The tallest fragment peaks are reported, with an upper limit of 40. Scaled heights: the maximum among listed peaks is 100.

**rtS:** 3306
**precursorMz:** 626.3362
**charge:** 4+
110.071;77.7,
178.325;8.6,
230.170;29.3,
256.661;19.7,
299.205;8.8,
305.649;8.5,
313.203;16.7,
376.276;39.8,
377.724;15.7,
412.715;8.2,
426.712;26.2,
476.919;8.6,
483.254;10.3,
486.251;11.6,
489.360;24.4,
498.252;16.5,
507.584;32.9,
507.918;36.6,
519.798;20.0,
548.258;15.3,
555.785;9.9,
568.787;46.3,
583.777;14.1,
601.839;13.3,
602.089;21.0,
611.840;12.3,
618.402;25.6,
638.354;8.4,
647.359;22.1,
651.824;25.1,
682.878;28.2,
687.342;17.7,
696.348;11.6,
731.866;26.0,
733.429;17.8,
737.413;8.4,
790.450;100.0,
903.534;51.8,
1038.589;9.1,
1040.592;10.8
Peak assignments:
y1+	376.276
y2+	489.360
y3+	618.402
y4+	733.429
y5+	790.450
y6+	903.534
y7+	1040.592
y17+++	687.342
b3++	305.649
b5++	426.712
b6++	483.254
b8++	568.787
b11++	696.348
b12++	731.866
b3-H3PO4++	256.661
b4-H3PO4++	313.203
b5-H3PO4++	377.724
b8-H3PO4+	1038.589
b8-H3PO4++	519.798
b10-H3PO4++	611.840
b10-H2O++	651.824
b11-H3PO4++	647.359
b12-H3PO4++	682.878
prec-H3PO4++++	601.839
H immonium	110.071
tag ion	230.170
prec-H3PO4++++ isotope	602.089
Interpretation: (tmt)-RGS(ph)LELGNPSAAHLGDELK(tmt)
Reliability: confident, 99%
Precursor mass error: +4.5 ppm; Bonds covered: 13 of 18; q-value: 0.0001; Species: Mus musculus; Observed mass: 2501.316 Da; Residues the ladder does not order: R1-G2, L4-E5, G7-N8, P9-A11

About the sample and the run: Biological source: Mus musculus. Sample conditions: strain: C57BL/6J; material: quadriceps muscle; extract: TiO2 phosphopeptide enrichment (acetyl-lysine flow-through); sex: male; mixed groups: young, aged, aged + Corylin, pooled reference. Protein digestion was performed with trypsin. Run on Orbitrap Fusion Lumos.